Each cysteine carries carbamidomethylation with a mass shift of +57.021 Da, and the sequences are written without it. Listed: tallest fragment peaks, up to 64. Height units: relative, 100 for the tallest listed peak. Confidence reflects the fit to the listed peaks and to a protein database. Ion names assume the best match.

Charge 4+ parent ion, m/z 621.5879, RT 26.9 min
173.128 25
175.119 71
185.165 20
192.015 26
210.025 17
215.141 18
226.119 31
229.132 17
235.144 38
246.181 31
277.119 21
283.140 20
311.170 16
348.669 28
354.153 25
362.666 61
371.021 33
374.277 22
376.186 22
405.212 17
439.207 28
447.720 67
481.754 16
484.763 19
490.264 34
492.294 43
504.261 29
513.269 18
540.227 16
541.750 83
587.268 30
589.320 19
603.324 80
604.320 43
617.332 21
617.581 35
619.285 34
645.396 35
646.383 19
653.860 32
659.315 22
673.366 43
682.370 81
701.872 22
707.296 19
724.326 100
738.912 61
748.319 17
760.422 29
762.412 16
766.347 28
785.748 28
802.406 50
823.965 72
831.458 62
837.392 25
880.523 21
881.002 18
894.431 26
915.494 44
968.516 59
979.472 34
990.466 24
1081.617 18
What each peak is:
m/z 246.181: y2 +VK
m/z 374.277: y3 +K
m/z 645.396: y6 +VGD
m/z 760.422: y7 +D
m/z 831.458: y8 +A
m/z 968.516: y9 +H
m/z 484.763: y9(2+)
m/z 653.860: y12(2+) +PQL
m/z 682.370: y13(2+) +G
m/z 738.912: y14(2+) +L
m/z 823.965: y16(2+) +GI
m/z 785.748: y22(3+)
m/z 587.268: b5
m/z 724.326: b6 +H
m/z 362.666: b6(2+)
m/z 894.431: b8 +LG
m/z 447.720: b8(2+)
m/z 504.261: b9(2+) +I
m/z 589.320: b11(2+) +LG
m/z 701.872: b13(2+) +PQ
m/z 673.366: y13-18(2+)
m/z 311.170: b3-18
m/z 707.296: b6-17
m/z 354.153: b6-17(2+)
m/z 439.207: b8-17(2+)
m/z 617.332: p-17(4+)
m/z 226.119: internal-PQ
m/z 283.140: internal-GPQ
m/z 617.581: p-17(4+) iso1
Best candidate: KAEEEHLGILGPQLHADVGDKVK, firm
Modified residues: none
Formula: C109H179N31O35
Theoretical neutral mass: 2482.3180 Da
Precursor mass error: +1.8 ppm
Cleavages seen: 15 of 22
Neutral mass: 2482.322 Da
Order not shown by the fragments: A2-E5, P12-Q13, V18-D20, V22-K23

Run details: Organism of origin: Homo sapiens. Experimental condition: material: dermis (de-epithelialized skin); extract: 0.5 M sodium chloride (loosely bound ECM fraction). The digest was prepared with trypsin. The measurements were made on Q Exactive.